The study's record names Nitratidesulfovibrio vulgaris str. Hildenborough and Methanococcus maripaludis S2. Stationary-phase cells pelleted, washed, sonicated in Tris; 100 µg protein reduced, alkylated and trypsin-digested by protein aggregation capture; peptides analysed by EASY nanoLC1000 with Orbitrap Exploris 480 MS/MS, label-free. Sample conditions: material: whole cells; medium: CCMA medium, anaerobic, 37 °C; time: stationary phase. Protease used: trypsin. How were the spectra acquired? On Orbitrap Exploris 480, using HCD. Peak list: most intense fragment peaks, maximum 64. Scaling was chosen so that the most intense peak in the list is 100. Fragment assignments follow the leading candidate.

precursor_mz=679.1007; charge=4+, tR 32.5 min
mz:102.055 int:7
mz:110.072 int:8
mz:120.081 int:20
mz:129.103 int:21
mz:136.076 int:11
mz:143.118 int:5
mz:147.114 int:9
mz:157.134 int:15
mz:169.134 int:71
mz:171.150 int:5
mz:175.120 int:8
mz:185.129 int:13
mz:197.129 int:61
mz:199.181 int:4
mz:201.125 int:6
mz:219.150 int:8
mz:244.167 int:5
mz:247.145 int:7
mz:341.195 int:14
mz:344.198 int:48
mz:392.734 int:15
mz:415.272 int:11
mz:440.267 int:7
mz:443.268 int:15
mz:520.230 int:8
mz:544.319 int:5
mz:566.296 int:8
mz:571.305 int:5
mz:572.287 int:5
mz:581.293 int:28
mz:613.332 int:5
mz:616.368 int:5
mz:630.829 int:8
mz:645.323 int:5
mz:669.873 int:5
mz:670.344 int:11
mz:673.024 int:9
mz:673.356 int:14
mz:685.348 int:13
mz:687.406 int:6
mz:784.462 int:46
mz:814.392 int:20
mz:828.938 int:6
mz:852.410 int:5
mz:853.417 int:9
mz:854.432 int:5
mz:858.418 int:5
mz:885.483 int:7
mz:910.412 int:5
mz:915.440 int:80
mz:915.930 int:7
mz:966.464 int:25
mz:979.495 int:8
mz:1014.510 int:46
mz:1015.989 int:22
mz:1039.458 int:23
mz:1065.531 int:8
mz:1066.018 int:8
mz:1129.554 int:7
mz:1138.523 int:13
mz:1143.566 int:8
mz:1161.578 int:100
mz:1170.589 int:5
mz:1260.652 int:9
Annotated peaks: 175.120 [y1], 858.418 [y14++], 915.930 [y15++], 966.464 [y16++], 1015.989 [y17++], 1065.531 [y18++], 1129.554 [y20++], 185.129 [b2], 814.392 [y13-NH3++], 157.134 [a2], 102.055 [Imm-E], 120.081 [Imm-F], 136.076 [Imm-Y]
Shortlist:
#1 ALVTAGAVVTDAEARDMFTYAQEKR (90%)
Mods: none
Chemical formula: C117H189N33O39S
Monoisotopic mass: 2712.3541 Da
Error: +7.2 ppm
Backbone bonds with an ion: 8 of 24
Protein match: Periplasmic chaperone PpiD (DVU_1065, Q72D64)
Order not fixed by the main ion series: A1-L2, V3-A5, G6-A7, A12-K24